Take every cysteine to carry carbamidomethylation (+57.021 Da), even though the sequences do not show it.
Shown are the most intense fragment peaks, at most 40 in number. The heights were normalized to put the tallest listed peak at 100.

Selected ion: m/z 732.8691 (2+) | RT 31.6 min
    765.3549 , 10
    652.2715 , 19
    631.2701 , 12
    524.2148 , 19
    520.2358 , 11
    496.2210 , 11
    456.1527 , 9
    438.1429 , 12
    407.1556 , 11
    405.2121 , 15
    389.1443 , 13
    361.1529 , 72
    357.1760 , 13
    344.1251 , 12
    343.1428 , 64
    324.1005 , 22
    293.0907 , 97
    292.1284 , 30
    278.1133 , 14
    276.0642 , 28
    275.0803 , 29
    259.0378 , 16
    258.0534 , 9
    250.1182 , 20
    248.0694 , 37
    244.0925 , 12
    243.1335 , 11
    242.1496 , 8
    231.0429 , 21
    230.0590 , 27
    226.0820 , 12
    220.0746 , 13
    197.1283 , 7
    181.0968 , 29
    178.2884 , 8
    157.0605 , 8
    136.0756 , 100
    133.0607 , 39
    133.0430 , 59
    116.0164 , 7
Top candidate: LSKEELIQSM[Oxidation]DR - 25%; else other - 75%
Fragment ions: y4 (524.21) | y5 (652.27) | y6 (765.35)

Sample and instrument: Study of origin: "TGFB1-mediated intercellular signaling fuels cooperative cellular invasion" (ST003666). Sample organism: Homo sapiens. Recorded for this sample: material: conditioned medium; strain: follower subpopulation. Digestion enzyme: trypsin. Acquisition details: instrument Thermo Orbitrap Fusion Lumos Tribrid, fragmentation HCD.